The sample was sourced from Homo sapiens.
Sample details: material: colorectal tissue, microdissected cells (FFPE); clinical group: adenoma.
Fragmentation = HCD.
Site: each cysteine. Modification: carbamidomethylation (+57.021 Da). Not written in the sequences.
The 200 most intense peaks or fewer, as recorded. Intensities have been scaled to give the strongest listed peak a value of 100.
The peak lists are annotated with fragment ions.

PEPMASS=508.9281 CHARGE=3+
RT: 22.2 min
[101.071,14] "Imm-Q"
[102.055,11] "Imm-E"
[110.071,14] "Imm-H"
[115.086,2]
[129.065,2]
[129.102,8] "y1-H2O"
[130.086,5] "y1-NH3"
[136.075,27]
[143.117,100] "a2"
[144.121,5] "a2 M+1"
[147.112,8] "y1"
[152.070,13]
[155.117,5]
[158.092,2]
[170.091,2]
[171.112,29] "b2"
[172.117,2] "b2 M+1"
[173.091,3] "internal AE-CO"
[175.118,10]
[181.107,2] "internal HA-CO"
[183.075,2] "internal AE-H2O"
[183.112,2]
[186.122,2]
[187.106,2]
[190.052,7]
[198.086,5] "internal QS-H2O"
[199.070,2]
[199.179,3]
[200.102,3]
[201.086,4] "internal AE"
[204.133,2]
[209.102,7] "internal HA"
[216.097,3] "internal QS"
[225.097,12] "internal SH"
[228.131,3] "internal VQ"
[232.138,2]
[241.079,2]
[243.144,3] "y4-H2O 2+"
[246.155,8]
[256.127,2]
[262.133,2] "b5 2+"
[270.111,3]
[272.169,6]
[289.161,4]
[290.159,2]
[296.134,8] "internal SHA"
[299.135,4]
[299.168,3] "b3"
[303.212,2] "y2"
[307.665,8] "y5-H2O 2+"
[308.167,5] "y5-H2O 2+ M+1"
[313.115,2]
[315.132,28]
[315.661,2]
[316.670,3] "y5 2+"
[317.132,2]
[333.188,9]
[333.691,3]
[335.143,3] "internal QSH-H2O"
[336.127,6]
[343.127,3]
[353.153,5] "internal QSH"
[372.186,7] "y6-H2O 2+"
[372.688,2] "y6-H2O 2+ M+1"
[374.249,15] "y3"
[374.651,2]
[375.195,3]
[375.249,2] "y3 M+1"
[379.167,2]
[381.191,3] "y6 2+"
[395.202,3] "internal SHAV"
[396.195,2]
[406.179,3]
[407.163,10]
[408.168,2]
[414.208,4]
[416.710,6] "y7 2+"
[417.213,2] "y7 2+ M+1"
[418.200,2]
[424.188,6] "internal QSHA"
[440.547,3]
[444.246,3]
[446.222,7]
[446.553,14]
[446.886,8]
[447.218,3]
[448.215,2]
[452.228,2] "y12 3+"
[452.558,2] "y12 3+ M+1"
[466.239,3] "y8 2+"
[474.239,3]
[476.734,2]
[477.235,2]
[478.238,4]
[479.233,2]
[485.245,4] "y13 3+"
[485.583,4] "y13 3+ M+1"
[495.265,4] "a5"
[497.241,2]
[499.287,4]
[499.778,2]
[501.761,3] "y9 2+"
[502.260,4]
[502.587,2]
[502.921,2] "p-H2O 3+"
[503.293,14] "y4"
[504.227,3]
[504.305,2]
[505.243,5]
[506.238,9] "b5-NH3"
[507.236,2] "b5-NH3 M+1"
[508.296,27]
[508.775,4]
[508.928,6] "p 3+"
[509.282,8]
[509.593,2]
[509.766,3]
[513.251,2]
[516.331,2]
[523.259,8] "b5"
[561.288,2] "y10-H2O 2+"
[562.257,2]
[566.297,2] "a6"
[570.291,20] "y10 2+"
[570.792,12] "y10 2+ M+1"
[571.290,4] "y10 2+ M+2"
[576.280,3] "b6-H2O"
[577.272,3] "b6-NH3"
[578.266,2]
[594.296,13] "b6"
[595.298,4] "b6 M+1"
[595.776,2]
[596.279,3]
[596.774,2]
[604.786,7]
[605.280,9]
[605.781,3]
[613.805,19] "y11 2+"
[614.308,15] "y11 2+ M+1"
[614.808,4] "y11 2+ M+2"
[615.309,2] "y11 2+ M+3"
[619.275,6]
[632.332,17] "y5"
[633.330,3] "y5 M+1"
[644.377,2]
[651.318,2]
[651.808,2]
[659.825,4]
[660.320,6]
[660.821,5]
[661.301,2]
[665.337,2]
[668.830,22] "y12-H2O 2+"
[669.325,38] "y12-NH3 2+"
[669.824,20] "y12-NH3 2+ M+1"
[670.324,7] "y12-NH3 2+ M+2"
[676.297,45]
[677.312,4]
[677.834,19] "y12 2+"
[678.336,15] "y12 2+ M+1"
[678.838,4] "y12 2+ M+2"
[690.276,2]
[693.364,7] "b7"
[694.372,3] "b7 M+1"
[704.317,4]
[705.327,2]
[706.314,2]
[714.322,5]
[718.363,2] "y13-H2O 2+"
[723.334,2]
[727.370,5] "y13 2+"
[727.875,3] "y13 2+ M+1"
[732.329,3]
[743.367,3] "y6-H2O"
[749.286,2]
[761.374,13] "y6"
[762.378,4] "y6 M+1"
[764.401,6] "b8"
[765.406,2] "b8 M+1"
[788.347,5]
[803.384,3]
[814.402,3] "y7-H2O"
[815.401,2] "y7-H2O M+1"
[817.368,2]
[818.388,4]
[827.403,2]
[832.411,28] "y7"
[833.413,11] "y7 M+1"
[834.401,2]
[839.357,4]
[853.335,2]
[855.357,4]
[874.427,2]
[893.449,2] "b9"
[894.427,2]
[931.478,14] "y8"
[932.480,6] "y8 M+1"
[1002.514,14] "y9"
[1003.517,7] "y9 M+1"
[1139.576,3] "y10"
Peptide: AVQSHAVAEEEARK
How sure: 0.99
Modified residues: none; Elemental formula: C63H105N21O23; Monoisotopic mass: 1523.7692 Da; Mass error: -4.4 ppm; Matched intensity: 61%; Source protein: MICOS complex subunit MIC60 (IMMT, Q16891); Protein positions: 552-565; Taxon: Homo sapiens; Precursor neutral mass: 1523.762 Da